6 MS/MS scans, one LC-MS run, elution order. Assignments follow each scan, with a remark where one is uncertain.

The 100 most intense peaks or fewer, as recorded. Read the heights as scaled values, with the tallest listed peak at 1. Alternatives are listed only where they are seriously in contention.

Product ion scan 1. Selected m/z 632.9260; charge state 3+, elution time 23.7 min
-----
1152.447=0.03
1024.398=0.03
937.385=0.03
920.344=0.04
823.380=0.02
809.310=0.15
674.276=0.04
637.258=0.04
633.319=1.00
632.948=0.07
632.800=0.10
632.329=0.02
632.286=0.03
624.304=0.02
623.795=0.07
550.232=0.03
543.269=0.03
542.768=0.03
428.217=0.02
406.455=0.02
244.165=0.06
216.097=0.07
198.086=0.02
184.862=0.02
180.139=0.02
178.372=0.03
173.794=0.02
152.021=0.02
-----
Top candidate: SQQSNEAGASQGDSDQC[Carbamidomethyl]K [fairly high]
Protein's organism: Arabidopsis thaliana
Fragment ions: 809.310: y7, 216.097: b2, 637.258: y5, 920.344: y8-NH3, 674.276: b6, 1152.447: y11, 1024.398: y9, 937.385: y8, 550.232: y4, 198.086: b2-H2O

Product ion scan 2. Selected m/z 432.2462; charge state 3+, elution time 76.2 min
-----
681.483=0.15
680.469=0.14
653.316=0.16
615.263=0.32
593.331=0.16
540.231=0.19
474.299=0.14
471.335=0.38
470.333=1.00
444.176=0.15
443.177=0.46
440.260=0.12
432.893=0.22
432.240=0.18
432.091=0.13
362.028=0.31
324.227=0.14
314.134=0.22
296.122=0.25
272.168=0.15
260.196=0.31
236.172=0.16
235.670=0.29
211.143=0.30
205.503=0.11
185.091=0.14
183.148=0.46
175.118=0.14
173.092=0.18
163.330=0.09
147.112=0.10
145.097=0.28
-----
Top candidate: TAPSEEPIPILK [fairly high]
Fragment ions: 470.333: y4, 183.148: PI-CO internal, 443.177: PSEE internal, 471.335: y4 iso1, 615.263: b6, 260.196: y2, 211.143: PI internal, 235.670: y4²⁺, 145.097: a2, 296.122: PSE-H2O internal, 314.134: PSE internal, 540.231: PSEEP internal, 173.092: b2, 653.316: PSEEPI internal, 236.172: y4²⁺ iso1, 444.176: PSEE internal iso1, 680.469: y6, 185.091: PS internal, 324.227: IPI internal, 147.112: y1

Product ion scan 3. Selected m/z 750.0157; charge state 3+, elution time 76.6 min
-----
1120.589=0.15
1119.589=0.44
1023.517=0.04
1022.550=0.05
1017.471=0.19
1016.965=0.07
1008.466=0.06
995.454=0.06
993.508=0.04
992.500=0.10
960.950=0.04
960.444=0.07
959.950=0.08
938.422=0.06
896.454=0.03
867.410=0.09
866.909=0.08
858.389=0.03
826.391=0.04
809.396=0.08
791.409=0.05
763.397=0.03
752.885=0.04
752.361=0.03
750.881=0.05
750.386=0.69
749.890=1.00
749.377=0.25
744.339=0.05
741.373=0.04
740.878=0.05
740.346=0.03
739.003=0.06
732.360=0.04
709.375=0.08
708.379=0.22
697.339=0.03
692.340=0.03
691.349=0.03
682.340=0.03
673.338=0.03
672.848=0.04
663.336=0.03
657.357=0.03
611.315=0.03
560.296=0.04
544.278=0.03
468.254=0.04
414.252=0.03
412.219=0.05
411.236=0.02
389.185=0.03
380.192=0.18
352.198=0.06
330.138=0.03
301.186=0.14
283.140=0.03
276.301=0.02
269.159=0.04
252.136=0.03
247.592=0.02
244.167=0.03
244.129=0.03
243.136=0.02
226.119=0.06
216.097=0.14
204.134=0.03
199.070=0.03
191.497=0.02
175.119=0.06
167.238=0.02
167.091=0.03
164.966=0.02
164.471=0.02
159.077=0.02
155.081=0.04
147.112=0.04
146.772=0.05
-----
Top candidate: TNNWDNSSSHISFTIDQPGK [high]
Fragment ions: 301.186: y3, 216.097: b2, 992.500: y9, 867.410: y16²⁺ iso1, 809.396: y15²⁺, 959.950: y17²⁺, 866.909: y16²⁺, 1016.965: y18²⁺, 960.444: y17²⁺ iso1, 1008.466: y18-NH3²⁺, 744.339: precursor-NH3³⁺, 412.219: y4-NH3, 960.950: y17²⁺ iso2, 993.508: y9 iso1, 147.112: y1, 858.389: y16-NH3²⁺, 544.278: y5, 657.357: y6, 330.138: b3, 283.140: QPG internal, 204.134: y2, 199.070: b2-NH3, 411.236: y4-H2O

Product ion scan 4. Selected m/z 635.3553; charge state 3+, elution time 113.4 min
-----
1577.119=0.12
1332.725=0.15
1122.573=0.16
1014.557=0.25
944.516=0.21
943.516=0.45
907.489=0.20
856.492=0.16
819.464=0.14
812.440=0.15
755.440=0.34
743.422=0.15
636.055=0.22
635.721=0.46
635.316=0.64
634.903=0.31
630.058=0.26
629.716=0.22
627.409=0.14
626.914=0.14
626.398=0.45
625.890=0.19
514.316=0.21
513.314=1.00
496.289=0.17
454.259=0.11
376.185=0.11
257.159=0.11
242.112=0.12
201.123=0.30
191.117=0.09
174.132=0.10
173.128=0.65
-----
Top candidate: TVTSAIGLFASTELPLQR [fairly high]
Fragment ions: 513.314: y4, 173.128: a2, 943.516: y8, 626.398: y5, 755.440: y6, 201.123: b2, 1014.557: y9, 514.316: y4 iso1, 944.516: y8 iso1, 496.289: y4-NH3, 856.492: y7, 743.422: b8, 257.159: y4²⁺, 174.132: a2 iso1

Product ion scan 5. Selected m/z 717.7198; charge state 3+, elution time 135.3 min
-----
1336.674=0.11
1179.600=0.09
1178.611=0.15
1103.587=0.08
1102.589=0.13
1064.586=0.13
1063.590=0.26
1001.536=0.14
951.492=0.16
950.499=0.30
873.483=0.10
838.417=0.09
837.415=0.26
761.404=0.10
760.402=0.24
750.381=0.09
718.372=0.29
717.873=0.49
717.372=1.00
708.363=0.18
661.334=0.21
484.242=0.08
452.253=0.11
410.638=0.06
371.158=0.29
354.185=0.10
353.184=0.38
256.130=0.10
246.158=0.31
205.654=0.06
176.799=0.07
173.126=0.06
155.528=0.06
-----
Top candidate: [Gln->pyro-Glu]-QLQVIDQQITQLVTEQQR [fairly high]
Fragment ions: 353.184: b3, 760.402: y6, 661.334: y5, 1001.536: y8, 1102.589: y9, 452.253: b4, 761.404: y6 iso1, 873.483: y7, 354.185: b3 iso1, 1103.587: y9 iso1

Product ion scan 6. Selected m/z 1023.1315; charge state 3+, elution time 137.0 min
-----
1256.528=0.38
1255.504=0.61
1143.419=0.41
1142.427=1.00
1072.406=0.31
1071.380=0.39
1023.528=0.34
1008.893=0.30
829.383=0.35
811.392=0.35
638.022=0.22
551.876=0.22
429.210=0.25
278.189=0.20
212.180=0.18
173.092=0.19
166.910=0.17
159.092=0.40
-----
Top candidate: IEDSIEAAIEWLEANQLAEC[Carbamidomethyl]DEFEDK [low]
Fragment ions: 1142.427: y9, 1255.504: y10, 159.092: immonium W, 1071.380: y8, 829.383: b8, 811.392: b8-H2O, 429.210: IEW internal

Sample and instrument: Sample from Arabidopsis thaliana. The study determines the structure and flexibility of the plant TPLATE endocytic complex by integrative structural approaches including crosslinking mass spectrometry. Protease used: trypsin.